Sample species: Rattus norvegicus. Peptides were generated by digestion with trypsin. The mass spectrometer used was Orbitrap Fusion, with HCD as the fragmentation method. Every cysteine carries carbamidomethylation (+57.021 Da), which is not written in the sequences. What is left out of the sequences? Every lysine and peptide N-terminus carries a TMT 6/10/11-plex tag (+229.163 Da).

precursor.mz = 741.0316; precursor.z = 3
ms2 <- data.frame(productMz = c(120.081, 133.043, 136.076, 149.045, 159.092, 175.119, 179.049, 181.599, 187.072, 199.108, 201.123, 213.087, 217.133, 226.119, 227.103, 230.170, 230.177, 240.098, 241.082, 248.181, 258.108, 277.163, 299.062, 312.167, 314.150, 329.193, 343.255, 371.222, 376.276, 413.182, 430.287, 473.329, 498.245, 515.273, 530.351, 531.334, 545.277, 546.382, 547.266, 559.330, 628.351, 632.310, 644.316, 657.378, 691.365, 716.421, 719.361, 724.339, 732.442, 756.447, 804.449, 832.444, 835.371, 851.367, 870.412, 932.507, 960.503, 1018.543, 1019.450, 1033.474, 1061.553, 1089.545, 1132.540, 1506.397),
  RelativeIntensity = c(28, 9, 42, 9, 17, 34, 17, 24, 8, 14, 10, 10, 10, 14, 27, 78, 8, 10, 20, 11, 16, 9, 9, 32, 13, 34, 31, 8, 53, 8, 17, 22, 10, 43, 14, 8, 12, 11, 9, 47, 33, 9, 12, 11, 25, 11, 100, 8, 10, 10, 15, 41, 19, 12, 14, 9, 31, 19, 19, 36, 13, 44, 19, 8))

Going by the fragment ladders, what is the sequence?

Since the precursor at m/z 741.0316 has charge 3+, its neutral mass is 2220.073 Da.

The y ladder begins at 19.018 (water plus a proton) and is read from the C-terminus:
y1 175.119: +156.101 = R
y3 329.193: +154.074 = a gap, perhaps G + P
y4 515.273: +186.080 = W
y5 644.316: +129.043 = E
y7 870.412: +226.096 = a gap, perhaps E + P
y8 1033.474: +163.062 = Y
y9 1132.540: +99.066 = V
Step from the last y ion to MH+: 1088.54 = a gap (residues unknown)

The b ladder begins at 1.007 (a proton) and is read from the N-terminus:
b1 343.255: +342.248 = L/I with the terminal +229.16
b2 430.287: +87.032 = S
b3 559.330: +129.043 = E
b4 719.361: +160.031 = C(+57.02)
b5 832.444: +113.083 = L/I
b6 960.503: +128.059 = Q
b7 1089.545: +129.042 = E

Partial sequence: LSECLQEVY[gap 226.096]EW[gap 154.074]R. Read L as L or I.

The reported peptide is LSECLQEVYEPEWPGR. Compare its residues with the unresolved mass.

226.096 Da is EP, whose residues add up to 226.095.
154.074 Da is PG, whose residues add up to 154.074.
Total: 2220.072 Da calculated, 2220.073 Da from the precursor.

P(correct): 0.99
Explained peaks: y1 +R at 175.119 | y3 +PG at 329.193 | y4 +W at 515.273 | y5 +E at 644.316 | y7 +EP at 870.412 | y8 +Y at 1033.474 | y9 +V at 1132.540 | b1 +L at 343.255 | b2 +S at 430.287 | b3 +E at 559.330 | b4 +C at 719.361 | b5 +L at 832.444 | b6 +Q at 960.503 | b7 +E at 1089.545 | y3-17 at 312.167 | y4-17 at 498.245 | y5-17^2 at 314.150 | y6-17 at 724.339 | a3 at 531.334 | a4 at 691.365 | a5 at 804.449 | a6 at 932.507 | a7 at 1061.553 | int EP-28 at 199.108 | int EP at 227.103 | int QE-18 at 240.098 | int QE at 258.108 | int PEW at 413.182 | C(cam) immonium at 133.043 | Y immonium at 136.076 | W immonium at 159.092 | whole tag at 230.170